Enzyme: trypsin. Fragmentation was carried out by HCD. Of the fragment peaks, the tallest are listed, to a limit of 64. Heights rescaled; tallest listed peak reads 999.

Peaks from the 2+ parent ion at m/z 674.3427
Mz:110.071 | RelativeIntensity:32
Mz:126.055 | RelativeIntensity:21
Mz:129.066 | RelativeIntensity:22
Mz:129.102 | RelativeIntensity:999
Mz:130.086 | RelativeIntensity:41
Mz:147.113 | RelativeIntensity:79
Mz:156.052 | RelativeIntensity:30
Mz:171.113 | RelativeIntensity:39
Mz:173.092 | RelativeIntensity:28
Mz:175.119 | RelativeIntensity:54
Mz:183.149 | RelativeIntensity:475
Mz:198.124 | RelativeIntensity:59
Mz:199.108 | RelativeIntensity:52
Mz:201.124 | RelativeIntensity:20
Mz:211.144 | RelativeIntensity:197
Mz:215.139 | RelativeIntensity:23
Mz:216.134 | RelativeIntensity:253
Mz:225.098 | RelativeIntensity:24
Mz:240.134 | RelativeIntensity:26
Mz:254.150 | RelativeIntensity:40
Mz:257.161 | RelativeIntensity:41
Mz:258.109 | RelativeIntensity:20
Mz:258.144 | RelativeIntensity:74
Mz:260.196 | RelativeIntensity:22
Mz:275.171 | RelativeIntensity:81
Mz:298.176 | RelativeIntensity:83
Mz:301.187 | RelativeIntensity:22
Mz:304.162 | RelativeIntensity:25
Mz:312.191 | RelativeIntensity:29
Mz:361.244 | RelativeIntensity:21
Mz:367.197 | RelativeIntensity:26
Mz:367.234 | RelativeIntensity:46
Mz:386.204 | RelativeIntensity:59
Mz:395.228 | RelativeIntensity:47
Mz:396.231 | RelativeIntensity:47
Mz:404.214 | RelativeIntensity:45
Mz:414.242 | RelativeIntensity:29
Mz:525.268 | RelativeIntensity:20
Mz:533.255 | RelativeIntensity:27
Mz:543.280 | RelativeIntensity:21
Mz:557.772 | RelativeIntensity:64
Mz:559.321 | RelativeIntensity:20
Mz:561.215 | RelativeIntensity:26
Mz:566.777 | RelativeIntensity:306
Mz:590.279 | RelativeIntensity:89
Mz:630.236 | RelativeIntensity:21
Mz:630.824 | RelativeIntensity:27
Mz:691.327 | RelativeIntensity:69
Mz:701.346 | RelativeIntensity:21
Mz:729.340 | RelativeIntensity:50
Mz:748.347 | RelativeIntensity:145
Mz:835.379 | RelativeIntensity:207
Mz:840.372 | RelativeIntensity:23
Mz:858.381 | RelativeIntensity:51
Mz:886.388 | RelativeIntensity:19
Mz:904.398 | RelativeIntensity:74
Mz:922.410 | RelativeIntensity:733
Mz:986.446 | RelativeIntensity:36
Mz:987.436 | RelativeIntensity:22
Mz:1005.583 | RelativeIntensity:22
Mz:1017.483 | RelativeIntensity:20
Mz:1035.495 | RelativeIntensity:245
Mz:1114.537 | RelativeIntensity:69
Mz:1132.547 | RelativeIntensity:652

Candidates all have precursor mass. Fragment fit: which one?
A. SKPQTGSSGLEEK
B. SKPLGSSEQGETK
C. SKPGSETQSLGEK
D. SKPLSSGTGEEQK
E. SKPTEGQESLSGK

It's D: SKPLSSGTGEEQK. Matched b and y fragment ions: 6 for A, 8 for B, 6 for C, 14 for D and 8 for E.

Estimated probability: 0.99
Peak labels: 147.113 y1 +K, 275.171 y2 +Q, 404.214 y3 +E, 533.255 y4 +E, 590.279 y5 +G, 691.327 y6 +T, 748.347 y7 +G, 835.379 y8 +S, 922.410 y9 +S, 1035.495 y10 +L, 1132.547 y11 +P, 566.777 y11 2+, 630.824 y12 2+ +K, 216.134 b2 +SK, 129.102 y1-H2O, 130.086 y1-NH3, 257.161 y2-H2O, 258.144 y2-NH3, 386.204 y3-H2O, 904.398 y9-H2O, 1017.483 y10-H2O, 1114.537 y11-H2O, 557.772 y11-H2O 2+, 198.124 b2-H2O, 199.108 b2-NH3, 183.149 internal-PL-CO, 201.124 internal-LS, 211.144 internal-PL, 258.109 internal-EQ, 298.176 internal-PLS, 543.280 internal-PLSSGT